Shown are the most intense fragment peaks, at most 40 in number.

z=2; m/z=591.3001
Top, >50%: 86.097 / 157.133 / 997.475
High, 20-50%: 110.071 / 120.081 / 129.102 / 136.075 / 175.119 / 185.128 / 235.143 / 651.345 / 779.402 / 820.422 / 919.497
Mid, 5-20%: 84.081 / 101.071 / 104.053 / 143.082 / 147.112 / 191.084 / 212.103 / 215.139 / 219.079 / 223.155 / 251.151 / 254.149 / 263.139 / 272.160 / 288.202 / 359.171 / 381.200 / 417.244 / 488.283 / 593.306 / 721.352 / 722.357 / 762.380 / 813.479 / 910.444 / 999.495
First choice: AISMQYAELR - 99%
Modifications: none | Molecular formula: C51H84N14O16S | Calculated monoisotopic mass: 1180.5910 Da | Bond coverage: 8 of 9 | Measured neutral mass: 1180.586 Da | Residues whose order the peaks leave open: A1-I2
Peak assignments:
m/z 175.12: y1
m/z 288.20: y2
m/z 417.24: y3
m/z 488.28: y4
m/z 651.35: y5
m/z 779.40: y6
m/z 910.44: y7
m/z 997.48: y8
m/z 185.13: b2
m/z 272.16: b3
m/z 762.38: y6-NH3
m/z 381.20: y6-H2O++
m/z 254.15: b3-H2O
m/z 157.13: a2
m/z 191.08: int SM-CO
m/z 219.08: int SM
m/z 86.10: Imm-L/I
m/z 101.07: Imm-Q
m/z 104.05: Imm-M
m/z 136.08: Imm-Y

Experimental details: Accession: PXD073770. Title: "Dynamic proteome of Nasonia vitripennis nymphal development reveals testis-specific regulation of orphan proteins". Taxonomy: Nasonia vitripennis. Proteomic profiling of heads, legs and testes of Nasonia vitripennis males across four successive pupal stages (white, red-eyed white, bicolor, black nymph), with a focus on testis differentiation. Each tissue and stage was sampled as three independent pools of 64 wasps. Cleavage enzyme: trypsin. Recorded on Q Exactive HF.